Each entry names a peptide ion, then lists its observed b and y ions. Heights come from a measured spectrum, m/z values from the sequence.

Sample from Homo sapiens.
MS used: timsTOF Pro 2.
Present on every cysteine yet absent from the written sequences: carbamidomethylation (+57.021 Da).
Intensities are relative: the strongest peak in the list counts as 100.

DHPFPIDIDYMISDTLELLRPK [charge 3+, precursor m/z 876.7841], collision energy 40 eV
    253.093 77 b2
    378.242 56 y6^2+
    400.267 11 y3
    497.214 35 b4
    513.351 40 y4
    525.748 70 b9^2+
    626.435 34 y5
    642.880 20 y11^2+
    755.477 10 y6
    772.858 24 b13^2+
    789.932 44 y13^2+
    903.987 55 y15^2+
    969.609 43 y8
    1066.569 37 y18^2+
    1193.093 100 b20^2+

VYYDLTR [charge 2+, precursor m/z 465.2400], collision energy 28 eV
    263.139 11 b2
    276.167 20 y2
    389.251 33 y3
    504.278 47 y4
    667.341 100 y5
    830.404 42 y6

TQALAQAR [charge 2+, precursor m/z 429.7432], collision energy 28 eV
    230.114 17 b2
    246.156 21 y2
    301.151 29 b3
    374.215 31 y3
    414.235 8 b4
    445.252 41 y4
    558.336 44 y5
    629.373 100 y6
    757.432 22 y7

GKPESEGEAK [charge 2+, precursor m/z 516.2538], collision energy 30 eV
    218.150 26 y2
    404.214 36 y4
    533.257 20 y5
    620.289 30 y6
    749.331 27 y7
    814.358 20 b8
    846.384 100 y8

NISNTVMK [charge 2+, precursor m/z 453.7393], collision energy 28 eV
    278.153 48 y2
    377.222 24 y3
    478.269 40 y4
    530.257 12 b5
    592.312 31 y5
    679.344 100 y6
    792.428 6 y7

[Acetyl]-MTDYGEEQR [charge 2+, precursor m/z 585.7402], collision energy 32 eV
    303.178 22 y2
    390.133 36 b3
    432.220 18 y3
    553.196 8 b4
    561.263 39 y4
    618.284 100 y5
    781.348 40 y6
    896.374 48 y7
    997.422 17 y8